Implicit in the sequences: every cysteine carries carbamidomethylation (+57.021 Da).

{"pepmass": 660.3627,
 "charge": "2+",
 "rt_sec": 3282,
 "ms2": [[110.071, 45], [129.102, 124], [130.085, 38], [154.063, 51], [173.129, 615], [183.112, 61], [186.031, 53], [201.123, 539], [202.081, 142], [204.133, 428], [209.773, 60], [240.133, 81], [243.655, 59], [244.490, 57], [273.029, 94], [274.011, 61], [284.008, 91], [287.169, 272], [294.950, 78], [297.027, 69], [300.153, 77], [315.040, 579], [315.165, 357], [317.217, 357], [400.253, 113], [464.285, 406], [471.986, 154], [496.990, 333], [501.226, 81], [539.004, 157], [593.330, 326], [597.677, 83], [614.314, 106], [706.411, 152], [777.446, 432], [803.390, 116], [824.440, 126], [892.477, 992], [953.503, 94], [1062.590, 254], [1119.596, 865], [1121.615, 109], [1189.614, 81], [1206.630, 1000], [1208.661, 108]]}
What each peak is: y1-H2O at 129.102, y1-NH3 at 130.085, a2 at 173.129, b2-H2O at 183.112, b2 at 201.123, internal SGG at 202.081, y2 at 204.133, b3-H2O at 240.133, a4 at 287.169, internal LDA at 300.153, b4 at 315.165, y3 at 317.217, y4 at 464.285, y5 at 593.330, b7 at 614.314, y6 at 706.411, y7 at 777.446, y8 at 892.477, y10 at 1062.590, y11 at 1119.596, y12-NH3 at 1189.614, y12 at 1206.630
Top hit: ISGGLDALEFIGK (confidence 0.99)
Taxon: Homo sapiens
Order taken from the database: G12-K13

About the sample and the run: This one is from Homo sapiens. Fragmentation was done with HCD.